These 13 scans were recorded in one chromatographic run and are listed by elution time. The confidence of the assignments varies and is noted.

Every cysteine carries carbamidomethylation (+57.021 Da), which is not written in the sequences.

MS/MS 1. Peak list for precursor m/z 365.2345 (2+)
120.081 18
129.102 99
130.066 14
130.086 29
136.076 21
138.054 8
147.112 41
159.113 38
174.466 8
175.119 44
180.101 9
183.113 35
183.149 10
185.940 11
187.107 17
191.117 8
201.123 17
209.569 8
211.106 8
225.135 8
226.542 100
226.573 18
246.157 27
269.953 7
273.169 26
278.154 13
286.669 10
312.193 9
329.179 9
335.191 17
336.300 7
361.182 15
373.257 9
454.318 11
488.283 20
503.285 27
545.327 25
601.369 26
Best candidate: none found

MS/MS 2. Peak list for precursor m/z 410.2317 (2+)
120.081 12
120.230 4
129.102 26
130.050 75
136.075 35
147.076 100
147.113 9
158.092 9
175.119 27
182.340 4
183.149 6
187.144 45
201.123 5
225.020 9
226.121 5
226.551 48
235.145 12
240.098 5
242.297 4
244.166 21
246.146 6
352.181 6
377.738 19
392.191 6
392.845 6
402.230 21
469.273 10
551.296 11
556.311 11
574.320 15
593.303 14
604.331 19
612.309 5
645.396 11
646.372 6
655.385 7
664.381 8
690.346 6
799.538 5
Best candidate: unknown

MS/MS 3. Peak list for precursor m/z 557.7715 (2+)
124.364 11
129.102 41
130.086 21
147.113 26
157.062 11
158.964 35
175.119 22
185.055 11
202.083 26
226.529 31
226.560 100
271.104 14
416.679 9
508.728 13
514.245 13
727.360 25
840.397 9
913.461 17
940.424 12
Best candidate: not identified

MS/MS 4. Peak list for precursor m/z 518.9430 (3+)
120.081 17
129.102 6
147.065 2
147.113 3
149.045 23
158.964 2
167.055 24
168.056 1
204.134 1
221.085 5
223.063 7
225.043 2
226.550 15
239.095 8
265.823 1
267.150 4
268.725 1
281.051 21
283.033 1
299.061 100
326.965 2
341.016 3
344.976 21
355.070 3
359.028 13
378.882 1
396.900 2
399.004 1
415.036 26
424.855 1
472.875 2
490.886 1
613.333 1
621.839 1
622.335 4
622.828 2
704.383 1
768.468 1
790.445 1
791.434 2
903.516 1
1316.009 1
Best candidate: FFQTQIEKEKEK
Confidence in the match: 80%
Close rivals: n/a
Marked peaks: 120.081 = immonium F | 129.102 = y1-H2O | 267.150 = y4++ | 622.335 = y10-NH3++ | 147.113 = y1 | 621.839 = y10-H2O++ | 903.516 = y7 | 704.383 = y11++ | 790.445 = y6

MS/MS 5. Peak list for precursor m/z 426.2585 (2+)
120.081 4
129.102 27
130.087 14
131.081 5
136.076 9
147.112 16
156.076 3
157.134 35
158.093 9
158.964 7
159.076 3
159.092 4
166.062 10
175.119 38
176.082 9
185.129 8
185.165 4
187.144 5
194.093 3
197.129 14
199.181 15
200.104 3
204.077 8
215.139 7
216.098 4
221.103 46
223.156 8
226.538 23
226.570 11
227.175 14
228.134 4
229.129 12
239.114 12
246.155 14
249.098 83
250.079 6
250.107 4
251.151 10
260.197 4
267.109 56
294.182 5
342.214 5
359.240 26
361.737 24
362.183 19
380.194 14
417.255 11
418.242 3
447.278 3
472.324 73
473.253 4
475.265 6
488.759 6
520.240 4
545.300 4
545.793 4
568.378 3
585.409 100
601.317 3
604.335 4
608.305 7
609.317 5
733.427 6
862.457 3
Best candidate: EHLLLAR
Confidence in the match: 95%
Close rivals: n/a
Modified residues: none
Marked peaks: 585.409 = y5 | 249.098 = b2-H2O | 472.324 = y4 | 267.109 = b2 | 175.119 = y1 | 157.134 = LA-CO internal | 359.240 = y3 | 361.737 = y6++ | 362.183 = b3-H2O | 199.181 = LL-CO internal | 380.194 = b3 | 227.175 = LL internal | 246.155 = y2 | 229.129 = y2-NH3 | 239.114 = a2 | 417.255 = precursor-H2O++ | 251.151 = HL internal | 158.093 = y1-NH3 | 223.156 = HL-CO internal | 185.129 = LA internal | 475.265 = b4-H2O | 342.214 = y3-NH3 | 568.378 = y5-NH3

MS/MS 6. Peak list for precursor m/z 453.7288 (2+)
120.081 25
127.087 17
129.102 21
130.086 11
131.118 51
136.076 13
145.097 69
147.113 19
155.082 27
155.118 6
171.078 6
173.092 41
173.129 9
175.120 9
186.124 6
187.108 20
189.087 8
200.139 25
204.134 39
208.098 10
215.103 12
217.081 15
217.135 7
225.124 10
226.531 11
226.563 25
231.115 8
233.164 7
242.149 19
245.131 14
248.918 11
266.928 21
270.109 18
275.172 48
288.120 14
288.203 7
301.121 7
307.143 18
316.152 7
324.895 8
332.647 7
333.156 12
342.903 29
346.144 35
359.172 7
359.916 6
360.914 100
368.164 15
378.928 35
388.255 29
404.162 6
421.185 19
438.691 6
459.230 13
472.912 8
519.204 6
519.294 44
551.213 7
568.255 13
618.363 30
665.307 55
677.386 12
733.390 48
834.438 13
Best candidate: LQPFNCK
Confidence in the match: 85%
Close rivals: n/a
Modified residues: only the fixed ones | From protein: Formate dehydrogenase (FOMPIDRAFT_1039841, S8G416)
Marked peaks: 665.307 = y5 | 120.081 = immonium F | 129.102 = y1-H2O | 147.113 = y1 | 242.149 = b2 | 421.185 = y3 | 307.143 = y2 | 568.255 = y4 | 333.156 = y5++ | 130.086 = y1-NH3 | 225.124 = b2-NH3 | 404.162 = y3-NH3
Probable second peptide in the scan: ATDVMLAGK, charge 2, m/z 453.24; its peaks: 173.092 = b2 | 204.134 = y2 | 275.172 = y3 | 288.120 = b3 | 388.255 = y4 | 519.294 = y5 | 618.363 = y6 | 733.390 = y7 | 834.438 = y8

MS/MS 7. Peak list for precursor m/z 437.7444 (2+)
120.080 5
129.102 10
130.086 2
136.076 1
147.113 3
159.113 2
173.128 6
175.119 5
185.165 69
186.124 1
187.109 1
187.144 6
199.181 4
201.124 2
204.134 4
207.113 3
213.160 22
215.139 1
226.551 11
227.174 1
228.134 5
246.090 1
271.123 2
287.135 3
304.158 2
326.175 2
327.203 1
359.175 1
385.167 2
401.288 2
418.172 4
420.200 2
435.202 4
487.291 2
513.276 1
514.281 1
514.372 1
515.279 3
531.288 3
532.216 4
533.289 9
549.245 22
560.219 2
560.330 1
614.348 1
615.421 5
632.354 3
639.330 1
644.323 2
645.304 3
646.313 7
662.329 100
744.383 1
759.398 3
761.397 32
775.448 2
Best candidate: IVLNMRE
Confidence in the match: 95%
Close rivals: n/a
Modified residues: none | From protein: alcohol dehydrogenase (FOMPIDRAFT_1023704, S8FQI9)
Marked peaks: 662.329 = y5 | 185.165 = a2 | 761.397 = y6 | 549.245 = y4 | 213.160 = b2 | 228.134 = LN internal | 435.202 = y3 | 418.172 = y3-NH3 | 532.216 = y4-NH3 | 645.304 = y5-NH3 | 515.279 = LNMR internal | 287.135 = y2-NH3 | 304.158 = y2 | 644.323 = y5-H2O | 246.090 = NM internal | 327.203 = VLN internal | 359.175 = LNM internal

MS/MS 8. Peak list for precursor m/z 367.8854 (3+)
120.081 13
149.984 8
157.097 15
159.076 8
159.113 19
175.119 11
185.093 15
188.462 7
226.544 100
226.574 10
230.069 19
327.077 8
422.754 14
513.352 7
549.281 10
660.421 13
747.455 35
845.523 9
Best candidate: ASVPSFLRPK
Confidence in the match: 99%
Close rivals: n/a
Modified residues: none | From protein: Glycogen debranching enzyme (FOMPIDRAFT_128035, S8FR05)
Marked peaks: 747.455 = y6 | 422.754 = y7++ | 120.081 = immonium F | 660.421 = y5 | 159.076 = b2 | 513.352 = y4

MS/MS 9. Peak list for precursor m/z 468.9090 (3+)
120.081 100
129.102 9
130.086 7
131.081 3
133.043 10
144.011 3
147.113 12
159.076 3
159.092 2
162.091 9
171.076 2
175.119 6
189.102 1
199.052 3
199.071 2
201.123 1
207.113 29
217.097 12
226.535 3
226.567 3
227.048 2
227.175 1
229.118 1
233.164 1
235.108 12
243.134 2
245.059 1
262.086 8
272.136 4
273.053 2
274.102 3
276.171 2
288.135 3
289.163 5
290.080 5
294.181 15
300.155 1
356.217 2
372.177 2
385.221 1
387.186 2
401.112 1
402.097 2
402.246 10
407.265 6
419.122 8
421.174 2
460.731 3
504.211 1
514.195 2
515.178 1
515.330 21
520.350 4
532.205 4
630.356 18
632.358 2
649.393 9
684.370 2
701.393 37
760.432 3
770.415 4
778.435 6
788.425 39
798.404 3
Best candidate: unassigned
A peptide near this m/z would explain some peaks: FSADLINR, charge 2, m/z 468.25; its peaks: 175.119 = y1 | 235.108 = b2 | 289.163 = y2 | 402.246 = y3 | 421.174 = b4 | 515.330 = y4 | 630.356 = y5 | 701.393 = y6 | 788.425 = y7

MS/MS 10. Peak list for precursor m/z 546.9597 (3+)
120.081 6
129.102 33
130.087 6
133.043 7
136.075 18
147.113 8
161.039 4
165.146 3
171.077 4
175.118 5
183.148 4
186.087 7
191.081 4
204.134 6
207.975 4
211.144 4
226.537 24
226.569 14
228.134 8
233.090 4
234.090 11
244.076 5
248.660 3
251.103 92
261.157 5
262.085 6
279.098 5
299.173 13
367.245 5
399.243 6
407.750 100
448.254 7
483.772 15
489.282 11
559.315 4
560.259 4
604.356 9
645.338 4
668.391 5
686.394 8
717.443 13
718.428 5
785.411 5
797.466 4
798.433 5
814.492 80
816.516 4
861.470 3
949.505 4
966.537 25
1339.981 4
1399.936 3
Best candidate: CTLNAIPASHSLLNK
Confidence in the match: 90%
Close rivals: n/a
Modified residues: only the fixed ones
Marked peaks: 129.102 = y1-H2O | 966.537 = y9 | 483.772 = y9++ | 234.090 = a2 | 147.113 = y1 | 133.043 = a1 | 262.085 = b2 | 130.087 = y1-NH3 | 261.157 = y2 | 244.076 = b2-H2O | 949.505 = y9-NH3

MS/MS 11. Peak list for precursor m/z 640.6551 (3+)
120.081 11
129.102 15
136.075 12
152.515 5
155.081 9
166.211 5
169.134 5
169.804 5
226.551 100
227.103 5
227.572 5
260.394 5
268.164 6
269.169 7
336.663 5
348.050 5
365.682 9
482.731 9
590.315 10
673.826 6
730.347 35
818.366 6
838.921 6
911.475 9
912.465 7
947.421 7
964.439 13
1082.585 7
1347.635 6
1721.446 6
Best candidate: GDSKFETAQILPGWNEK
Confidence in the match: 60%
Close rivals: n/a
Marked peaks: 730.347 = y6 | 129.102 = y1-H2O | 964.439 = b9 | 120.081 = immonium F | 365.682 = y6++ | 482.731 = b9++ | 947.421 = b9-NH3 | 268.164 = LPG internal | 818.366 = b8-H2O

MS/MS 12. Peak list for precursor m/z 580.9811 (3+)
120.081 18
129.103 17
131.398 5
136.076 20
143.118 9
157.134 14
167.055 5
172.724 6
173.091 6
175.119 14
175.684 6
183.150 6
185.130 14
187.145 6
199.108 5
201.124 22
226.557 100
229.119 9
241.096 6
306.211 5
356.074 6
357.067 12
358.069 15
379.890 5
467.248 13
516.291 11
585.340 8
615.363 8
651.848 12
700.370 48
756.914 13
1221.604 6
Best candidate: EVLPEVFRGEPIAER
Confidence in the match: 90%
Close rivals: n/a
Modified residues: none | From protein: Lon protease homolog, mitochondrial (PIM1, S8E9Q2)
Marked peaks: 700.370 = y12++ | 201.124 = a2 | 120.081 = immonium F | 175.119 = y1 | 756.914 = y13++ | 467.248 = y12+++ | 651.848 = y11++ | 229.119 = b2 | 585.340 = y5

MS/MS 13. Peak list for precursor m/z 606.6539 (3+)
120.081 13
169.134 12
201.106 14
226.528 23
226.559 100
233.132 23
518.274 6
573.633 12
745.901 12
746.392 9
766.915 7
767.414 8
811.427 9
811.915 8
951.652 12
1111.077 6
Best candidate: VPMAEAALEDVRELFK
Confidence in the match: 60%
Close rivals: n/a
Marked peaks: 120.081 = immonium F | 169.134 = a2 | 745.901 = y13++ | 573.633 = y15+++ | 811.427 = y14++ | 518.274 = y8++

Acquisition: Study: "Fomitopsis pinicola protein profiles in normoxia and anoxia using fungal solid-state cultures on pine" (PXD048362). Source species: Fomitopsis pinicola. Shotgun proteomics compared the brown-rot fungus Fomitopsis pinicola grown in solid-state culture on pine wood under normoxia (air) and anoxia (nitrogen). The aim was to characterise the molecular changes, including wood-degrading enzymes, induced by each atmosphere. Proteins run briefly into SDS-PAGE, excised as a single band, trypsin digested; peptides analysed by LC-MS/MS on an Orbitrap (Q-Exactive HF / Exploris 480). The digesting enzyme was trypsin. Spectra were acquired on Orbitrap Exploris 480.